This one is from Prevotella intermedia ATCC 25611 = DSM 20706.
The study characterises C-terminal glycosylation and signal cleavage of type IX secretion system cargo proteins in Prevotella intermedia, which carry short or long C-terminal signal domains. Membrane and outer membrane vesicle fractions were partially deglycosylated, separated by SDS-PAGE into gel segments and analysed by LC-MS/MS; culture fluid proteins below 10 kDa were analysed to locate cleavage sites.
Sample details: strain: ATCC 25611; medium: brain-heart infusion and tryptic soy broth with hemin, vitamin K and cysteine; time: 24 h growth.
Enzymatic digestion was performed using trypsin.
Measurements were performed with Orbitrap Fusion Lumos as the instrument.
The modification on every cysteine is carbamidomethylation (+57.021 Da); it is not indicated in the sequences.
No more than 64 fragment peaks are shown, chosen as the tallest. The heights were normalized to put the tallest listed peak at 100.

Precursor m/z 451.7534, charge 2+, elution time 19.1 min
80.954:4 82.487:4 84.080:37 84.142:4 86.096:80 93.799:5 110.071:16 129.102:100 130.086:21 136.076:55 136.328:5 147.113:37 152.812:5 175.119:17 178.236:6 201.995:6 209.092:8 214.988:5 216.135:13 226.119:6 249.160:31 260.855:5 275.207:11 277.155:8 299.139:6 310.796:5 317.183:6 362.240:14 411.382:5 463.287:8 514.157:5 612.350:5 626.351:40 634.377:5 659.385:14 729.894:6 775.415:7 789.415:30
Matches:
1. IYYTSKK (prob. 0.99)
PTMs: none
Chemical formula: C43H67N9O12
Calculated mass: 901.4909 Da
Matched intensity: 76%
Bond coverage: 6 of 6
Precursor neutral mass: 901.492 Da
Order not shown by the fragments: none
Matched peaks: 84.080 [Imm-K-NH3] | 86.096 [Imm-L/I] | 129.102 [y1-H2O] | 130.086 [y1-NH3] | 136.076 [Imm-Y] | 147.113 [y1] | 216.135 [int. SK] | 249.160 [a2] | 275.207 [y2] | 277.155 [b2] | 317.183 [int. TSK] | 362.240 [y3] | 463.287 [y4] | 626.351 [y5] | 789.415 [y6]